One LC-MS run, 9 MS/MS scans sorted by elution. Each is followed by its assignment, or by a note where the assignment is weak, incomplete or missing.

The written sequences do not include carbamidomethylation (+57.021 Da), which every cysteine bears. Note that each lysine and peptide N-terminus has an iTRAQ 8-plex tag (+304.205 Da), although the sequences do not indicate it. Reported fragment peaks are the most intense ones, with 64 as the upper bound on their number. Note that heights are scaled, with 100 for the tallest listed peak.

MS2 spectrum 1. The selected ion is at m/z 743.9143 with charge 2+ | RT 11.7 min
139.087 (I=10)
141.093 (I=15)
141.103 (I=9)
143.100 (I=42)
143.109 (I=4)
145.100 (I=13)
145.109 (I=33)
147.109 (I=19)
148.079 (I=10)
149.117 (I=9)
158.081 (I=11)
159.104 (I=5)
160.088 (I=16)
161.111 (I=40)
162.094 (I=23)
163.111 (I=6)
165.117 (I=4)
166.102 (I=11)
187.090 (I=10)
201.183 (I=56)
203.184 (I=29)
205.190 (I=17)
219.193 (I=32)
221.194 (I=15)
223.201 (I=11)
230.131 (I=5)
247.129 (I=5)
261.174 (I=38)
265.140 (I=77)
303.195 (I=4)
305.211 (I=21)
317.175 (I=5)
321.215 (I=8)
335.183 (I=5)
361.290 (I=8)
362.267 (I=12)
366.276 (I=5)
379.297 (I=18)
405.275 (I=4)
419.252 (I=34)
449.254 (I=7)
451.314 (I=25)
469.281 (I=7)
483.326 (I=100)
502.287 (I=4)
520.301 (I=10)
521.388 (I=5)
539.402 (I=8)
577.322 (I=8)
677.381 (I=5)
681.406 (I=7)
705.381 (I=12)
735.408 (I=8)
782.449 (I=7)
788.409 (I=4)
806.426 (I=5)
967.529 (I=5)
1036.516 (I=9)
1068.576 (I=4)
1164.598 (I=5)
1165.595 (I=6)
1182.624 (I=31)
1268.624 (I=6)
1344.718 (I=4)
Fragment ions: {"419.25": "b1", "451.31": "y1", "305.21": "cleaved tag", "705.38": "b4", "520.30": "b2", "1036.52": "b7", "735.41": "precursor-NH3++", "577.32": "b3", "681.41": "y3", "782.45": "y4", "806.43": "b5", "677.38": "a4", "967.53": "y6", "1068.58": "y7", "502.29": "b2-H2O", "788.41": "b5-H2O"}
Leading candidate: NTGQTTEK
Reliability: good
Modifications: only the fixed ones
Precursor mass error: -7.3 ppm
Order not fixed by the main ion series: T6-E7

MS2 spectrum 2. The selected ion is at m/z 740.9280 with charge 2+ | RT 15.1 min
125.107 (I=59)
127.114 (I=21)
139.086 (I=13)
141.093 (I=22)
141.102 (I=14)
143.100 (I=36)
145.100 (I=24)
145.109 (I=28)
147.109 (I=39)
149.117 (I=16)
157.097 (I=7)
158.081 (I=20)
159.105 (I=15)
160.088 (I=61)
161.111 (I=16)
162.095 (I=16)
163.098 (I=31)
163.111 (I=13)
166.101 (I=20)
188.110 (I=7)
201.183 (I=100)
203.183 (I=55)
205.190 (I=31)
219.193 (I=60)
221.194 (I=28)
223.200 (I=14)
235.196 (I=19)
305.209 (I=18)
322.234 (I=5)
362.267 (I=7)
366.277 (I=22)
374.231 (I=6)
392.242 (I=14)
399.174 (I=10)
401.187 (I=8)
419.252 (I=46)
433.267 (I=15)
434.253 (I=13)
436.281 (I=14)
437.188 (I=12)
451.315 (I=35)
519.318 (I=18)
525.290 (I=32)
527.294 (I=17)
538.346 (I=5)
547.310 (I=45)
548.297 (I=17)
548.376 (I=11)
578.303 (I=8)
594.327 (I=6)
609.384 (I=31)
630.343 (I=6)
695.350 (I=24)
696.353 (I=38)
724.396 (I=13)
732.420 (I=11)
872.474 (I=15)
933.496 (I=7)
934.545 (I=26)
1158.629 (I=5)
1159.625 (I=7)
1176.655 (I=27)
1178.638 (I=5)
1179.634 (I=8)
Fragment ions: {"419.25": "b1", "547.31": "b2", "451.32": "y1", "609.38": "y3", "934.55": "y6", "305.21": "cleaved tag", "519.32": "a2", "872.47": "b5", "732.42": "precursor-NH3++"}
Leading candidate: NQPLDGTK
Reliability: speculative

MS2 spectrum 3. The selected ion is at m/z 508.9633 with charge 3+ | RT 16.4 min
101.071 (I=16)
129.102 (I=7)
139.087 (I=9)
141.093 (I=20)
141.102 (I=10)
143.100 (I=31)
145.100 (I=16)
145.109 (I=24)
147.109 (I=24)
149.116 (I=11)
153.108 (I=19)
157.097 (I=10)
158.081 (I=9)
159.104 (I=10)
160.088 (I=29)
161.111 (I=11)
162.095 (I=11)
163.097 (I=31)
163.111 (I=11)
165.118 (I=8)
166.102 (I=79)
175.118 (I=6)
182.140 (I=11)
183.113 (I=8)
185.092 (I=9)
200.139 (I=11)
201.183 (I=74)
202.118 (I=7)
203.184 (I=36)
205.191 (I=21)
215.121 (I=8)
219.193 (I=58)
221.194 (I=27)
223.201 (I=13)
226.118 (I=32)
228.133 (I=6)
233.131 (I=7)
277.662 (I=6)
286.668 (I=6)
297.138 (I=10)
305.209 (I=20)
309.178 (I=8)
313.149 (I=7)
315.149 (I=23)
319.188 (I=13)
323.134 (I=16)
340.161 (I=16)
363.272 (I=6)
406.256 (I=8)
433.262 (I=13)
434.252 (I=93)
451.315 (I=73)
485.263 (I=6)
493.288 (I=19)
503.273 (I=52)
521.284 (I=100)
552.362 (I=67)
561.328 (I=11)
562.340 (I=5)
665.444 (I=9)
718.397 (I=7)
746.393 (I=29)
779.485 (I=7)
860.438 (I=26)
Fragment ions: {"521.28": "b2", "434.25": "b1", "451.32": "y1", "552.36": "y2", "503.27": "b2-H2O", "746.39": "b4", "860.44": "b5", "305.21": "cleaved tag", "493.29": "a2", "340.16": "int PQN", "101.07": "imm. Q", "665.44": "y3", "406.26": "a1", "718.40": "a4", "779.49": "y4", "313.15": "int SPQ"}
Leading candidate: ESPQNLTK
Reliability: good
Modifications: only the fixed ones
Precursor mass error: -5.8 ppm
Order not fixed by the main ion series: P3-Q4

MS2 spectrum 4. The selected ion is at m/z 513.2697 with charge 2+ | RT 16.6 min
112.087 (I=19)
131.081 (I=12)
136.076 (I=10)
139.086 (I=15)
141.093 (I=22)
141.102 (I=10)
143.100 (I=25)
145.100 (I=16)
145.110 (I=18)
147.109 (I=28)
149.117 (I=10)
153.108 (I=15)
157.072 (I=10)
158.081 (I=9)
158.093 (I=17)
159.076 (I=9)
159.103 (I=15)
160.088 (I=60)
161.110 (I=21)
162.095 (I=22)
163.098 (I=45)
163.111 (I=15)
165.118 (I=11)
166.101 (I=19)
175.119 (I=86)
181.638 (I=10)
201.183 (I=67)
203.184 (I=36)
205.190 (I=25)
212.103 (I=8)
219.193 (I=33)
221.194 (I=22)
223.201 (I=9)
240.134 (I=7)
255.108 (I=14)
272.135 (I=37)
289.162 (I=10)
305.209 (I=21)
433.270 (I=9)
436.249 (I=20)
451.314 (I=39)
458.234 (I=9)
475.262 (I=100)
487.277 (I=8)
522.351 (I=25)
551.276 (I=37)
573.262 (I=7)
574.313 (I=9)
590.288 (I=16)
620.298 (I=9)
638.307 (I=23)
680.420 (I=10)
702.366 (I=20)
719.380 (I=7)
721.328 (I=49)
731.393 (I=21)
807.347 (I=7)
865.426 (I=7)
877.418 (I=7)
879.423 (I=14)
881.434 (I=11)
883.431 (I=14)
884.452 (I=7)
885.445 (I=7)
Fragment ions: nothing assigned
Leading candidate: unknown

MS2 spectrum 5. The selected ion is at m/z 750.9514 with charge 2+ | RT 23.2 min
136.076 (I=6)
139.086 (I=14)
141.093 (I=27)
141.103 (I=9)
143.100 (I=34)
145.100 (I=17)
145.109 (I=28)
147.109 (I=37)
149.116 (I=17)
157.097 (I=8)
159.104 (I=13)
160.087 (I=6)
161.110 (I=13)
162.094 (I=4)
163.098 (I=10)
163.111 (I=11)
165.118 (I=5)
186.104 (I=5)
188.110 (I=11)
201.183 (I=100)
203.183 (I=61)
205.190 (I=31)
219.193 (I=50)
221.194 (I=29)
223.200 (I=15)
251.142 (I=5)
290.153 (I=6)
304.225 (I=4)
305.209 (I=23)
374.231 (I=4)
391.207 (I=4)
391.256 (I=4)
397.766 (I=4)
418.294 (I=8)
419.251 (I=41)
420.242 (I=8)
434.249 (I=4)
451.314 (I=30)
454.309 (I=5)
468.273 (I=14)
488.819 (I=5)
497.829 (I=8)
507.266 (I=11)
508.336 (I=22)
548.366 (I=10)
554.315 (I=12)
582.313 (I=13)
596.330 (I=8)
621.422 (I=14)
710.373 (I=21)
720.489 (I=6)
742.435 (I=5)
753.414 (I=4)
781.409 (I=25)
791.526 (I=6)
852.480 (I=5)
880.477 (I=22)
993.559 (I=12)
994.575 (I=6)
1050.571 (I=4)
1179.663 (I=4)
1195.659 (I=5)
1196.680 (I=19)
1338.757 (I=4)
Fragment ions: {"419.25": "b1", "451.31": "y1", "781.41": "b4", "305.21": "cleaved tag", "880.48": "b5", "508.34": "y2", "710.37": "b3", "621.42": "y3", "582.31": "b2", "554.32": "a2", "993.56": "b6", "720.49": "y4", "136.08": "imm. Y", "791.53": "y5", "852.48": "a5", "742.44": "precursor-NH3++", "1050.57": "b7", "753.41": "a4", "391.26": "a1"}
Leading candidate: NYQAVIGK
Reliability: good
Modifications: only the fixed ones
Precursor mass error: -2.6 ppm
Order not fixed by the main ion series: none

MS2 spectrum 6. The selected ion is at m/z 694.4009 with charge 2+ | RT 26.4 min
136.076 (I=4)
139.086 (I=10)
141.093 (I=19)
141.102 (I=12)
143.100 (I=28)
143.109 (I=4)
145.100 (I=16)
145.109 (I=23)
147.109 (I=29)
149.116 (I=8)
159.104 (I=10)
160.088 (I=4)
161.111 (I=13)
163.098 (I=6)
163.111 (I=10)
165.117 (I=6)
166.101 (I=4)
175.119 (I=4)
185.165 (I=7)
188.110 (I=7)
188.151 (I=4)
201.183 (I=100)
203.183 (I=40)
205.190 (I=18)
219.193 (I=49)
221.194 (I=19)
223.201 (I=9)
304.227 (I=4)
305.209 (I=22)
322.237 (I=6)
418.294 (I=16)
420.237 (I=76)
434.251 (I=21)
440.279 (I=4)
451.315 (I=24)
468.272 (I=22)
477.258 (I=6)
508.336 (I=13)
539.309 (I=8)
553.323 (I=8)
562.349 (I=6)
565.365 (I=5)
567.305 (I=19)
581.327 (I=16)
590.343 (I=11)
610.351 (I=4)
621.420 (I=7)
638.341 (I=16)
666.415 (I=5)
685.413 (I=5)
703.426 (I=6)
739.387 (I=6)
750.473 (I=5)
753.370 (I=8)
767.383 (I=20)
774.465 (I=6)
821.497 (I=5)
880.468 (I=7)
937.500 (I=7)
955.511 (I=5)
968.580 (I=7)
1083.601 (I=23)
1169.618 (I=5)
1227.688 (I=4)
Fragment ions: {"420.24": "b1", "451.32": "y1", "305.21": "cleaved tag", "767.38": "b4", "567.31": "b2", "638.34": "b3", "508.34": "y2", "539.31": "a2", "621.42": "y3", "880.47": "b5", "739.39": "a4", "821.50": "y5", "610.35": "a3"}
Leading candidate: DFAELGK
Reliability: good
Modifications: only the fixed ones
Precursor mass error: -6.9 ppm
Order not fixed by the main ion series: none

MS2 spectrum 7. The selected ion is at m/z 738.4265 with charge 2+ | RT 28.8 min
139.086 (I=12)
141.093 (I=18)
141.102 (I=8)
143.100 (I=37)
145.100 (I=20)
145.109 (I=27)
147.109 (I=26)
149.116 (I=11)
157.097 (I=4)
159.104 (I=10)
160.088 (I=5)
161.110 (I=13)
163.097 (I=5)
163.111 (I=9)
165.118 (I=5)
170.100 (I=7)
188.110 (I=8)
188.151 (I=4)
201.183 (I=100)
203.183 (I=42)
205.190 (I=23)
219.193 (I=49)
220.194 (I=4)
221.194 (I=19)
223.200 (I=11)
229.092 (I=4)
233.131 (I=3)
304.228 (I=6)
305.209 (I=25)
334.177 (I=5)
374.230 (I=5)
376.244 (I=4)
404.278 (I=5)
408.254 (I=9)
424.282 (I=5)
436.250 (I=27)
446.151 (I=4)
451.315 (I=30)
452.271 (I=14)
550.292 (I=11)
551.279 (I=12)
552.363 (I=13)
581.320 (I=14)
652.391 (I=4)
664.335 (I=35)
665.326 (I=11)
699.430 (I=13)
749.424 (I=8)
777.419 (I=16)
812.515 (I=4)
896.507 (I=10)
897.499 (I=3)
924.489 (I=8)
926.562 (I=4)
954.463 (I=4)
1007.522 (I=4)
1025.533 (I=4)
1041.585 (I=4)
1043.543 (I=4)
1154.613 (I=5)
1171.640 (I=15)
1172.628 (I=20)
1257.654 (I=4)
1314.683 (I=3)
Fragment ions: {"664.34": "b3", "451.32": "y1", "436.25": "b1", "305.21": "cleaved tag", "777.42": "b4", "699.43": "y3", "552.36": "y2", "550.29": "b2", "408.25": "a1", "749.42": "a4", "924.49": "b5", "1007.52": "b6-H2O", "926.56": "y5", "1025.53": "b6", "812.52": "y4"}
Leading candidate: MNNIFTK
Reliability: good
Modifications: only the fixed ones
Precursor mass error: -2.9 ppm
Order not fixed by the main ion series: none

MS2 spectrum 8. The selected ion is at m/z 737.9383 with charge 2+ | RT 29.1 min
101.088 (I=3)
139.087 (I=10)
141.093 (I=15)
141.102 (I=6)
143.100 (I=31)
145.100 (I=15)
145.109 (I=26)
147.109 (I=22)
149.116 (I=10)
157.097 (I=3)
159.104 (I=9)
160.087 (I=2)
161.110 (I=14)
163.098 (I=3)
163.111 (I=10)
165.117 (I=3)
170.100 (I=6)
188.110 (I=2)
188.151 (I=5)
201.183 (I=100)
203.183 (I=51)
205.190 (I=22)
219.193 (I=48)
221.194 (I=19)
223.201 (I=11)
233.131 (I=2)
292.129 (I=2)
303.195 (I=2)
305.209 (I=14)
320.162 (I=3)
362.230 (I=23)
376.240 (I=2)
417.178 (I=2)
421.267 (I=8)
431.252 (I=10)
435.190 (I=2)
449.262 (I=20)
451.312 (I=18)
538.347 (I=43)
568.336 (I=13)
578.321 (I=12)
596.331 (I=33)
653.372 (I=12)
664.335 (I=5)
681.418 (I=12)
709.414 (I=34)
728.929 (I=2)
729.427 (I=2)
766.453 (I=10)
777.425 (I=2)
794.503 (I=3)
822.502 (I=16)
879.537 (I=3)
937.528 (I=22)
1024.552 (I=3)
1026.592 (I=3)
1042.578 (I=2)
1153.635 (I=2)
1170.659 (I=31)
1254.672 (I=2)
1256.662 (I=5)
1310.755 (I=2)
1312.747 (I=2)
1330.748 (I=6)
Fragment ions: {"538.35": "y2", "709.41": "b4", "596.33": "b3", "362.23": "b1", "937.53": "b6", "449.26": "b2", "451.31": "y1", "822.50": "b5", "305.21": "cleaved tag", "568.34": "a3", "653.37": "y3", "578.32": "b3-H2O", "681.42": "a4", "431.25": "b2-H2O", "766.45": "y4", "421.27": "a2", "879.54": "y5", "1026.59": "y6", "794.50": "a5", "1024.55": "b7", "729.43": "precursor-NH3++", "728.93": "precursor-H2O++"}
Leading candidate: GSFLLDSK
Reliability: firm
Modifications: only the fixed ones
Precursor mass error: -2.2 ppm
Order not fixed by the main ion series: none

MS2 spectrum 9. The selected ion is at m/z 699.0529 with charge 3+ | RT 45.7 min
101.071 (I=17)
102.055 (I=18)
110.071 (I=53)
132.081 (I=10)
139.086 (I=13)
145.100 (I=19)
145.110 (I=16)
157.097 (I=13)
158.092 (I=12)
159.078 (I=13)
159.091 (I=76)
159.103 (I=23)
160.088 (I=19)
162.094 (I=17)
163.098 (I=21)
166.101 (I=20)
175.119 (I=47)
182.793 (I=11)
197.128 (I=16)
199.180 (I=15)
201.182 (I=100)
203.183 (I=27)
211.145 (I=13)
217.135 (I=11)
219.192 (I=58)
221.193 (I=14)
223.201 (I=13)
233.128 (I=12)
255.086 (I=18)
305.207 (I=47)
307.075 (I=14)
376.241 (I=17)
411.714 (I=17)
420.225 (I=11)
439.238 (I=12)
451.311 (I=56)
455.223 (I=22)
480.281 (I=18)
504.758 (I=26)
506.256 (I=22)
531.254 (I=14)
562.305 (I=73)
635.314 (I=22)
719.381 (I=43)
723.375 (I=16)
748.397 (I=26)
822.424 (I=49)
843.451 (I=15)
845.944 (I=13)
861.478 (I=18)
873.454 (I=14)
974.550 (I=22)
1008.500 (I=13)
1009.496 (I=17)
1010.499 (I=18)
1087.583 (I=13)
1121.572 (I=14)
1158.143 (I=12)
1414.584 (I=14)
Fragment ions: {"159.09": "imm. W", "562.31": "b2", "822.42": "b4", "175.12": "y1", "748.40": "y7", "974.55": "y9", "635.31": "y6", "861.48": "y8", "102.06": "imm. E", "101.07": "imm. Q", "531.25": "y5-NH3", "1121.57": "b6", "1008.50": "b5", "158.09": "y1-NH3", "420.23": "y4"}
Leading candidate: EQPYWLLLLSQGSTR
Reliability: firm
Modifications: only the fixed ones
Precursor mass error: -2.3 ppm
Order not fixed by the main ion series: E1-Q2, P3-Y4, S10-Q11, G12-T14

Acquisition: The sample was sourced from Microcystis aeruginosa. The study asks how phosphorus limitation changes the proteome of the bloom-forming cyanobacterium Microcystis aeruginosa FACHB-905 and its microcystin production. Cultures were grown for 7 days at 5.4, 0.054 or 0 mg/L phosphorus, and biological replicates were combined in one 8-plex iTRAQ experiment. The runs are the 15 SCX fractions of that single labelled mixture. Sample conditions: strain: FACHB-905; material: cells; medium: BG-11 with varied phosphorus; time: 7 days; mixed conditions: phosphorus 5.4 mg/L (2 replicates), 0.054 mg/L (3 replicates), 0 mg/L (3 replicates); fraction: SCX fraction 8. The digesting enzyme was trypsin. Instrument and fragmentation method: Q Exactive HF, HCD.